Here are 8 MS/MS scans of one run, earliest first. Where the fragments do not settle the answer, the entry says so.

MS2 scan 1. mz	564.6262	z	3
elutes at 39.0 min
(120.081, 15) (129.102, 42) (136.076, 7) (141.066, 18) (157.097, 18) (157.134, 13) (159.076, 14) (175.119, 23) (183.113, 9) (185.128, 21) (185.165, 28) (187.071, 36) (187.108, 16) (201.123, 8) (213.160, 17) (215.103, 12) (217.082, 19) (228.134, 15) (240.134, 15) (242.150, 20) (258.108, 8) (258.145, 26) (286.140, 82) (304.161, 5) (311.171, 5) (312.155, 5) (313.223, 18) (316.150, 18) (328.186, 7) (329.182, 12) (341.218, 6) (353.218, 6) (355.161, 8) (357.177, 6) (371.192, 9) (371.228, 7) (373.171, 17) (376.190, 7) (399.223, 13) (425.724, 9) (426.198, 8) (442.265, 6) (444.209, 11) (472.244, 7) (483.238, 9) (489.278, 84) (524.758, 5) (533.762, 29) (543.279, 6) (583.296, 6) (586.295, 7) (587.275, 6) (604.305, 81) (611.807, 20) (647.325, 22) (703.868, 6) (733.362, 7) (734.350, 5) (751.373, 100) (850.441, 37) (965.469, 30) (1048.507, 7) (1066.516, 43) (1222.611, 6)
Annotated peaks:
751.373  y6
489.278  y4
286.140  b3
604.305  y5
1066.516  y9
129.102  int(GV-CO)
850.441  y7
187.071  b2
965.469  y8
533.762  y9^2+
185.165  int(VL-CO)
258.145  a3
175.119  y1
647.325  y12^2+
185.128  int(LA)
611.807  y11^2+
242.150  int(LAG)
217.082  int(TD)
316.150  int(VTD)
157.097  int(GV)
373.171  int(GVTD)
213.160  int(VL)
187.108  int(DV-CO)
228.134  int(AGV)
120.081  Imm-F
159.076  a2
399.223  b4
157.134  int(LA-CO)
329.182  int(AGVT)
215.103  int(DV)
483.238  y8^2+
183.113  int(VT-H2O)
425.724  y7^2+
201.123  int(VT)
733.362  y6-H2O
328.186  int(DVL)
376.190  y6^2+
586.295  y5-H2O
371.228  a4
1048.507  y9-H2O
341.218  int(VLAG)
583.296  y10^2+
1222.611  y11
703.868  y13^2+
587.275  y5-NH3
304.161  y2
524.758  y9-H2O^2+
734.350  y6-NH3
Best match: ADVLAGVTDVFN[+0.9840]GKER
Probability: 0.99
Runners-up: none
Bond coverage: 13 of 15
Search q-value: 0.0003
Protein match: Peptidyl-prolyl cis-trans isomerase (fkpA, B6EPR0)
Protein's organism: Aliivibrio salmonicida
Measured neutral mass: 1690.857 Da

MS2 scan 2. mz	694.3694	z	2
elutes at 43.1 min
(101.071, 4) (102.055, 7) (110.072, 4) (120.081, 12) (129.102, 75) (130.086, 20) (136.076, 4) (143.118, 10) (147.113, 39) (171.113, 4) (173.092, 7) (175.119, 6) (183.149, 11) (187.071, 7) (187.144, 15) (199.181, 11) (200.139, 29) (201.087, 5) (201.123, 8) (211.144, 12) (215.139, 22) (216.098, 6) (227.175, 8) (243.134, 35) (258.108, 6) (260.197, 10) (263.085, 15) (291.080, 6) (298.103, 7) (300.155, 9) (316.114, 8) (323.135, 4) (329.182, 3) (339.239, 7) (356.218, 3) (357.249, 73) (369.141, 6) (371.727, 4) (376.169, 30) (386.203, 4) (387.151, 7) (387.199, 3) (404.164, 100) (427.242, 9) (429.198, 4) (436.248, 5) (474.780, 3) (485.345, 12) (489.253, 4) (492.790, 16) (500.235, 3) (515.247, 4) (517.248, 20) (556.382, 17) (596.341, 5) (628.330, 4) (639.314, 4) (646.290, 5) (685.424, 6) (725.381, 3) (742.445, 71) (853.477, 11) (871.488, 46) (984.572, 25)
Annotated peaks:
404.164  b3
129.102  y1-H2O
357.249  y3
742.445  y7
871.488  y8
147.113  y1
243.134  int(LE)
376.169  a3
200.139  int(AK)
984.572  y9
215.139  int(LE-CO)
517.248  b4
130.086  y1-NH3
556.382  y5
492.790  y9^2+
263.085  a2
120.081  Imm-F
485.345  y4
211.144  int(PL)
183.149  int(PL-CO)
853.477  y8-H2O
199.181  int(IL-CO)
260.197  y2
427.242  y8-H2O^2+
300.155  int(LEG)
316.114  int(EGE)
227.175  int(IL)
102.055  Imm-E
339.239  y3-H2O
187.071  int(EG)
298.103  int(EGE-H2O)
387.151  int(EGEA)
173.092  int(EA-CO)
685.424  y6
258.108  int(GEA)
291.080  b2
201.087  int(EA)
436.248  y8^2+
646.290  b5
371.727  y7^2+
489.253  a4
386.203  int(GEAK)
429.198  int(LEGE)
356.218  int(ILE)
329.182  int(EAK)
Best match: C[+39.9949]FILEGEAKPLK
Probability: 0.75
Runners-up: none
Measured neutral mass: 1386.724 Da

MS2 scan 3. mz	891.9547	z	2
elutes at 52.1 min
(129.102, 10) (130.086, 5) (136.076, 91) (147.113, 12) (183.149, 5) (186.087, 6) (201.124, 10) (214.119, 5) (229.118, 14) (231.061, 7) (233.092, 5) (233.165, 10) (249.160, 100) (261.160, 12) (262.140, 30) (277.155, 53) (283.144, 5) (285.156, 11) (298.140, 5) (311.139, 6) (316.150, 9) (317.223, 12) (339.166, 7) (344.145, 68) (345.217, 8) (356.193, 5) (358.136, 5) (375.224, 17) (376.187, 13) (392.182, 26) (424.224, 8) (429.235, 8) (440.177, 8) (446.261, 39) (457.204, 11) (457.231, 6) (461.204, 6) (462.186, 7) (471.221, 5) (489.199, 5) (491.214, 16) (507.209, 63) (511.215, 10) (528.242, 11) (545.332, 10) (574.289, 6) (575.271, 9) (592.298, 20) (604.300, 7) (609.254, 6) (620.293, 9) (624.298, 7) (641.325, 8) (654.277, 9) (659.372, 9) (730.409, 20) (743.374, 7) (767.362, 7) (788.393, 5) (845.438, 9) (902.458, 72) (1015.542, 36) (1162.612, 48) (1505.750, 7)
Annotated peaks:
249.160  a2
136.076  Imm-Y
902.458  y9
344.145  int(LDD)
507.209  b4
277.155  b2
1162.612  y11
446.261  y4
1015.542  y10
262.140  y2
392.182  b3
592.298  a5
730.409  y7
375.224  y3
491.214  int(DDIF)
229.118  int(LD)
376.187  int(DIF)
261.160  int(IF)
147.113  y1
285.156  int(ANV)
129.102  y1-H2O
233.165  int(IF-CO)
201.124  int(LD-CO)
545.332  y5
620.293  b5
845.438  y8
659.372  y6
429.235  y4-NH3
767.362  b6
231.061  int(DD)
1505.750  y14
186.087  int(AN)
457.231  int(LDDI)
130.086  y1-NH3
489.199  b4-H2O
214.119  int(NV)
358.136  int(GDAN)
356.193  int(ANVA)
Best match: YLDDIFIGDANVAIDK as its M+1 isotope
Probability: 0.99
Runners-up: none
Bond coverage: 14 of 15
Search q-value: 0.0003
Protein match: Lipoprotein (VSAL_I2040, B6EHR3)
Protein's organism: Aliivibrio salmonicida
Measured neutral mass: 1781.895 Da (M+1 peak)

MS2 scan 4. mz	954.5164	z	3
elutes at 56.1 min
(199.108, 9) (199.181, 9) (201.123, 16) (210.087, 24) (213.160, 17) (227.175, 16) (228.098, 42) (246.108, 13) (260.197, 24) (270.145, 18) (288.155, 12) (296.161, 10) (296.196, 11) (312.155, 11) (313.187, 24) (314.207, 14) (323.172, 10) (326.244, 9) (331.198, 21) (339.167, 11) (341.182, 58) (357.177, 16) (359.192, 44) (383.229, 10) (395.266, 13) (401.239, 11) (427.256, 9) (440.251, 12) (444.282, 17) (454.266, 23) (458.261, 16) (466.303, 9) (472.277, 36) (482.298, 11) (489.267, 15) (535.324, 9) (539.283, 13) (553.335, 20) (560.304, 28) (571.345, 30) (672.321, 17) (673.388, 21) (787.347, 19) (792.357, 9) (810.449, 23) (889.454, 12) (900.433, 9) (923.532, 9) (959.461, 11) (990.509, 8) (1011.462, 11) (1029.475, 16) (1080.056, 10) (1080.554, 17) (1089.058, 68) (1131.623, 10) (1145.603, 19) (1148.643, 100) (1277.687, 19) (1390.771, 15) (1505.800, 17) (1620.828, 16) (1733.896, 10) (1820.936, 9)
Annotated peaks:
1148.643  y10
1089.058  y20^2+
341.182  b4-H2O
359.192  b4
228.098  b3-H2O
472.277  b5
571.345  b6
560.304  y5
260.197  y2
810.449  y7
454.266  b5-H2O
673.388  y6
331.198  a4
553.335  b6-H2O
1145.603  y21^2+
1277.687  y11
270.145  int(SSL-H2O)
1505.800  y13
213.160  int(IV)
1080.554  y20-NH3^2+
444.282  a5
357.177  int(PTGT)
1620.828  y14
201.123  int(SL)
227.175  int(LI)
1390.771  y12
489.267  y4
314.207  int(SLI)
246.108  b3
288.155  int(SSL)
401.239  int(SSLI)
296.196  int(SLI-H2O)
1080.056  y20-H2O^2+
1131.623  y10-NH3
1733.896  y15
199.181  int(LI-CO)
199.108  int(PT)
1820.936  y16
923.532  y8
326.244  int(LIV)
Best match: ASSLIVLPTGTSLDDLEPQLHLANDLK as its M+1 isotope
Probability: 0.99
Runners-up: none
Bond coverage: 18 of 26
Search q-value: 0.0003
Protein match: DNA-binding protein, putative plasmid partition protein (VSAL_p320_08, B6ET51)
Protein's organism: Aliivibrio salmonicida
Measured neutral mass: 2860.527 Da (M+1 peak)

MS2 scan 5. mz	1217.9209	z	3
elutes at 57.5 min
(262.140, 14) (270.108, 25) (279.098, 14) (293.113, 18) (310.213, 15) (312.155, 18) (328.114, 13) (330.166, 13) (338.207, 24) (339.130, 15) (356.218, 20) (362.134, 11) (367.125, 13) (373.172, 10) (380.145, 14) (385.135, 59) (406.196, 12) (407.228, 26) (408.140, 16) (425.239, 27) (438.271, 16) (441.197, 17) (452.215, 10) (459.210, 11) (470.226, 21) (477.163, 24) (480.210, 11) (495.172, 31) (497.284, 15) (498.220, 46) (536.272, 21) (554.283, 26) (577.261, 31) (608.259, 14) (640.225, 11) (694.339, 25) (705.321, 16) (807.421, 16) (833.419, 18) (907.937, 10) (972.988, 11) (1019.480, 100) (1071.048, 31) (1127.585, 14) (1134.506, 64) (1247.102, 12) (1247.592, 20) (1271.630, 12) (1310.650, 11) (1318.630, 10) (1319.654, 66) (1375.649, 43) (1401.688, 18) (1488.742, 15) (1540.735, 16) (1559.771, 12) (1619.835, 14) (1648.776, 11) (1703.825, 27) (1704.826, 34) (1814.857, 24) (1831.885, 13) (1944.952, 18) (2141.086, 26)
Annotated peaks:
1019.480  y8
1319.654  y25^2+
1134.506  y9
385.135  int(PGDD)
498.220  int(PGDDL)
1375.649  y12
1704.826  y16 isotope
577.261  y4
1071.048  y20^2+
495.172  int(SEYD)
425.239  b4-H2O
1703.825  y16
2141.086  y20
554.283  b5-H2O
270.108  int(PGD)
1814.857  y17-NH3
338.207  b3-H2O
1247.592  y10
356.218  b3
833.419  y6
312.155  int(LSE-H2O)
293.113  int(EY)
1944.952  y18
441.197  int(DDLP)
408.140  int(EYD)
705.321  y5
438.271  int(PVIQ)
310.213  int(LPV)
1488.742  y13
1127.585  y21^2+
262.140  y2
380.145  int(SEY)
279.098  int(YD)
330.166  int(LSE)
1831.885  y17
1559.771  y14
1310.650  y25-H2O^2+
362.134  int(SEY-H2O)
972.988  y18^2+
373.172  y3-H2O
907.937  y17-NH3^2+
1318.630  y11
Best match: ELLSEYDYPGDDLPVIQGSALGALN[+0.9840]GEKQWEDK as its M+1 isotope
Probability: 0.90
Runners-up: none
Bond coverage: 18 of 32
Protein match: Elongation factor Tu (tuf, B6ENS0)
Protein's organism: Aliivibrio salmonicida
Measured neutral mass: 3650.741 Da (M+1 peak)

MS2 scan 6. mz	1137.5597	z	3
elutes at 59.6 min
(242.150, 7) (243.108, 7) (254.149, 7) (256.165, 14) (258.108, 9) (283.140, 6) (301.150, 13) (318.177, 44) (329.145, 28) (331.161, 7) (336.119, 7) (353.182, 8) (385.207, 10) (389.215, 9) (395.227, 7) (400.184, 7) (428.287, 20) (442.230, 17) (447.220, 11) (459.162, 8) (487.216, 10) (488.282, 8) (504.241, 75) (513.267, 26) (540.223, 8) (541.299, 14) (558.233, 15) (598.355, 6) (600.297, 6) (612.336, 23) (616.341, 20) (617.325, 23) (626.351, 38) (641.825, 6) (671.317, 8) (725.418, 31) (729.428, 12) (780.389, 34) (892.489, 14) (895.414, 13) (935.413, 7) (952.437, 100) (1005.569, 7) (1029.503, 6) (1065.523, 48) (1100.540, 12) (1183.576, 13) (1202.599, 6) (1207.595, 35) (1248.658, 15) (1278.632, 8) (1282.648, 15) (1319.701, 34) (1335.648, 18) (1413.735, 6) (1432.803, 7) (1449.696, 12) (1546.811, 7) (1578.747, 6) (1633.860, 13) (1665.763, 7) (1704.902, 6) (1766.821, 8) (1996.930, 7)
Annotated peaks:
952.437  y9
504.241  y5
1065.523  y10
318.177  y3
626.351  b6
1207.595  y12
780.389  y7
725.418  b7
329.145  int(AEQ)
513.267  b5
617.325  y6
1335.648  y14
442.230  int(IAEQ)
1282.648  b13-H2O
256.165  b3
895.414  y8
301.150  y3-NH3
1183.576  b12-H2O
1449.696  y15
1100.540  b11
447.220  y4
385.207  b4
487.216  y5-NH3
258.108  int(EQ)
1278.632  y13
1766.821  y18
1665.763  y17
331.161  int(GTAT)
336.119  int(GDY)
243.108  int(NGA)
935.413  y9-NH3
242.150  int(QL)
1578.747  y16
1413.735  b14
598.355  a6
1029.503  b10
600.297  y6-NH3
Best match: AIAEQLVSC[+57.0215]GATVIGTATSENGAAAIGDYLGENGK as its M+2 isotope
Probability: 0.99
Runners-up: none
Bond coverage: 23 of 34
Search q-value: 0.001
Protein match: 3-oxoacyl-[acyl-carrier-protein] reductase (fabG, B6EJ00)
Protein's organism: Aliivibrio salmonicida
Measured neutral mass: 3409.657 Da (M+2 peak)

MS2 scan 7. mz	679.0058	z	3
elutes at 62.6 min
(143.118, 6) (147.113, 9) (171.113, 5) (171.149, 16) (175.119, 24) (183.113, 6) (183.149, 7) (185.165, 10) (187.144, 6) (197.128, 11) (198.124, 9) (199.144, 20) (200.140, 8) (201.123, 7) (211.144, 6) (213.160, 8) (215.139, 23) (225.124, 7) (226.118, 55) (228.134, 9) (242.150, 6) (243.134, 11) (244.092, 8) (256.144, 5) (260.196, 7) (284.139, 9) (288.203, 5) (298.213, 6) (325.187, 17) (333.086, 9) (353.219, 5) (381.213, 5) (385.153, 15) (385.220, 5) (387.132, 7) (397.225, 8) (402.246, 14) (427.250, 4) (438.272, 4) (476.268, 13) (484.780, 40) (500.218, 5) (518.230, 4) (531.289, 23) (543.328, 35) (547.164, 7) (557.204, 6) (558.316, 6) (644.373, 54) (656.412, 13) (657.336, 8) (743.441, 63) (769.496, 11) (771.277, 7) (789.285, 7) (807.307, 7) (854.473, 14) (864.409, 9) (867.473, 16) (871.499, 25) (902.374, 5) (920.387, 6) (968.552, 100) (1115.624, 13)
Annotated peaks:
968.552  y8
743.441  y6
226.118  int(PQ)
644.373  y5
484.780  y8^2+
871.499  y7
175.119  y1
215.139  a2
531.289  y4
325.187  int(PQV)
385.153  b3-H2O
402.246  y3
854.473  y7-NH3
476.268  y8-NH3^2+
1115.624  y9
243.134  b2
185.165  int(VL-CO)
198.124  int(PQ-CO)
228.134  int(QV)
333.086  int(C[+57.0215]N[+0.9840]G)
200.140  int(QV-CO)
213.160  int(VL)
244.092  int(EN)
225.124  b2-H2O
789.285  b7-H2O
807.307  b7
557.204  b5-H2O
920.387  b8
558.316  y9^2+
902.374  b8-H2O
385.220  y3-NH3
288.203  y2
438.272  int(PQVL)
427.250  y7-H2O^2+
Best match: ELC[+57.0215]N[+0.9840]GMTLFPQVLENIR
Probability: 0.90
Runners-up: none
Bond coverage: 11 of 16
Protein match: Phosphoglucosamine mutase (glmM, B6END8)
Protein's organism: Aliivibrio salmonicida
Measured neutral mass: 2033.996 Da

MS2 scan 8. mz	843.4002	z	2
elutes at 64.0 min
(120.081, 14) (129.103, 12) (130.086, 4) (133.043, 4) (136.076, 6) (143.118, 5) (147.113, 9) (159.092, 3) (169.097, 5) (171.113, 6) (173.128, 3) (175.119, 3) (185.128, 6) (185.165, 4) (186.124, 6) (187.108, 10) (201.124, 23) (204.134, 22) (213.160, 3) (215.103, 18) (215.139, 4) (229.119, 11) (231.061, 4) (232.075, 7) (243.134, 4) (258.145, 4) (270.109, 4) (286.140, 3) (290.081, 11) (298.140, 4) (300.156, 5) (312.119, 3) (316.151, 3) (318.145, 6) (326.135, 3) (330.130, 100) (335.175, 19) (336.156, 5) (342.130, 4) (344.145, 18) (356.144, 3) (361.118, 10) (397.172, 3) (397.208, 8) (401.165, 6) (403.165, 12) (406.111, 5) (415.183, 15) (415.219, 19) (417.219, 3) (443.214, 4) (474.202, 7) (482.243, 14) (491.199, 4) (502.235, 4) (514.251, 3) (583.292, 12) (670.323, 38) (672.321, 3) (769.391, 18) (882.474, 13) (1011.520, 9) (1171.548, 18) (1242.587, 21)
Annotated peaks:
330.130  b3
670.323  y6
201.124  int(DI-CO)
204.134  y2
1242.587  y11
415.219  a4
335.175  y3
769.391  y7
215.103  b2
344.145  int(DDI)
1171.548  y10
415.183  int(DDIA)
120.081  Imm-F
482.243  y4
882.474  y8
403.165  int(C[+57.0215]EL)
583.292  y5
129.103  y1-H2O
229.119  int(DI)
290.081  int(C[+57.0215]E)
361.118  int(AC[+57.0215]E)
187.108  a2
1011.520  y9
147.113  y1
232.075  int(AC[+57.0215])
474.202  int(IAC[+57.0215]E)
186.124  y2-H2O
185.128  int(IA)
318.145  y3-NH3
336.156  int(STF)
300.156  int(DIA)
443.214  b4
215.139  int(EL-CO)
231.061  int(DD)
130.086  y1-NH3
502.235  int(C[+57.0215]ELV)
185.165  int(LV-CO)
133.043  Imm-C(cam)
243.134  int(EL)
514.251  b5
213.160  int(LV)
312.119  b3-H2O
Best match: VDDIAC[+57.0215]ELVSTFMGK as its M+1 isotope
Probability: 0.99
Runners-up: none
Bond coverage: 13 of 14
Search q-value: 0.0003
Protein match: Formate acetyltransferase (pflB, B6EH58)
Protein's organism: Aliivibrio salmonicida
Measured neutral mass: 1684.786 Da (M+1 peak)

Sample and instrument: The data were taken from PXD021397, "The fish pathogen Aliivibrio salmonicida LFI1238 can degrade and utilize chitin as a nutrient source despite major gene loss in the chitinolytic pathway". Sample origin: Aliivibrio salmonicida LFI1238. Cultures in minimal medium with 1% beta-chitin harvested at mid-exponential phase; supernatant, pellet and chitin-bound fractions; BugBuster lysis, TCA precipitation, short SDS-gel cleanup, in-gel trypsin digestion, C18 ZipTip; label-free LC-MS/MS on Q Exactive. The sample: strain: LFI1238; medium: minimal medium with 1% beta-chitin as sole carbon source; time: mid-exponential phase. The proteins had been digested by trypsin. Acquisition details: instrument Q Exactive, fragmentation HCD.